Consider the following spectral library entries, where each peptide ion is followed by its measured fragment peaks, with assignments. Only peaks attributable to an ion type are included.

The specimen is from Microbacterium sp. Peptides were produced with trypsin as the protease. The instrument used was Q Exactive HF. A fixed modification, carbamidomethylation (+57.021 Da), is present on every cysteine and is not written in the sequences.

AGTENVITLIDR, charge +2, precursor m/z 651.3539
  101.071   0.065 = a2
  102.055   0.072 = imm(E)
  129.066   0.063 = b2
  131.081   0.058 = internal GT-28
  141.066   0.088 = internal GT-18
  159.077   0.108 = internal GT
  175.119   0.390 = y1
  186.124   0.057 = internal NV-28
  203.102   0.048 = internal TE-28
  212.103   0.158 = b3-18
  213.087   0.099 = internal TE-18
  214.118   0.051 = internal NV
  215.139   0.050 = internal IT
  230.113   0.141 = b3
  231.097   0.069 = internal TE
  244.093   0.077 = internal EN
  290.144   0.109 = y2
  327.129   0.069 = internal TEN-18
  341.145   0.120 = b4-18
  345.138   0.051 = internal TEN
  357.213   0.120 = y6-17(2+)
  403.228   0.107 = y3
  455.187   0.052 = b5-18
  456.170   0.124 = b5-17
  516.315   0.126 = y4
  554.253   0.068 = b6-18
  555.237   0.068 = b6-17
  617.361   0.478 = y5
  730.445   1.000 = y6
  829.512   0.298 = y7
  943.556   0.392 = y8
  1072.604   0.097 = y9
How sure: high, 99%

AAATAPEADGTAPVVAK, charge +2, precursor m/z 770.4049
  115.087   0.077 = a2
  143.081   0.250 = b2
  155.082   0.055 = internal AT-18
  169.097   0.075 = internal AP
  173.093   0.074 = internal AT
  199.108   0.048 = internal PE-28
  214.120   0.224 = b3
  218.149   0.057 = y2
  226.119   0.319 = internal AAT-18
  227.103   0.057 = internal PE
  244.129   0.079 = internal AAT
  297.156   0.487 = b4-18
  298.140   0.130 = internal APE
  315.167   0.263 = b4
  341.184   0.046 = internal ATAP
  358.208   0.047 = a5
  368.194   0.330 = b5-18
  386.200   0.044 = b5
  413.167   0.061 = internal PEAD
  513.339   0.406 = y5
  742.446   0.151 = y8
  857.468   0.121 = y9
  928.507   0.191 = y10
  1154.604   1.000 = y12
  1225.655   0.077 = y13
How sure: high, 99%

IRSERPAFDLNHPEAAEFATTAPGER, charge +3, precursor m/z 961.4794
  227.103   0.083 = internal PE
  235.119   0.031 = b4-17(2+)
  253.165   0.176 = b2-17
  270.193   0.085 = b2
  284.124   0.067 = internal PGE
  298.141   0.077 = internal PEA
  365.195   0.032 = internal LNH
  441.210   0.302 = y4-17
  458.233   0.258 = y4
  486.267   0.210 = b4
  529.275   0.091 = y5
  536.781   1.000 = b9(2+)
  630.325   0.077 = y6
  642.367   0.206 = b5
  650.345   0.093 = b11(2+)
  710.364   0.029 = b12-17(2+)
  718.873   0.299 = b12(2+)
  723.843   0.030 = y14(2+)
  731.370   0.108 = y7
  802.404   0.155 = y8
  831.925   0.157 = b14(2+)
  949.477   0.318 = y9
  955.470   0.057 = parent-18(3+)
  955.807   0.278 = parent-17(3+)
  967.485   0.087 = b17(2+)
  1055.529   0.140 = b9-17
  1072.548   0.172 = b9
  1078.522   0.162 = y10
  1121.038   0.060 = y21(2+)
  1121.531   0.126 = y21(2+) 13C
  1149.562   0.188 = y11
  1177.563   0.029 = b21(2+)
  1199.086   0.074 = y22(2+)
  1199.597   0.160 = y22(2+) 13C
  1213.105   0.079 = b22(2+)
  1213.598   0.130 = b22(2+) 13C
  1220.592   0.338 = y12
  1282.656   0.134 = b11-17
  1299.676   0.073 = b11
  1349.640   0.109 = y13
  1354.671   0.111 = b25(2+)
  1419.716   0.105 = b12-17
  1436.747   0.103 = b12
  1446.688   0.901 = y14
  1583.747   0.060 = y15
  1584.757   0.082 = y15 13C
  1697.787   0.055 = y16
  1810.889   0.453 = y17
How sure: high, 99%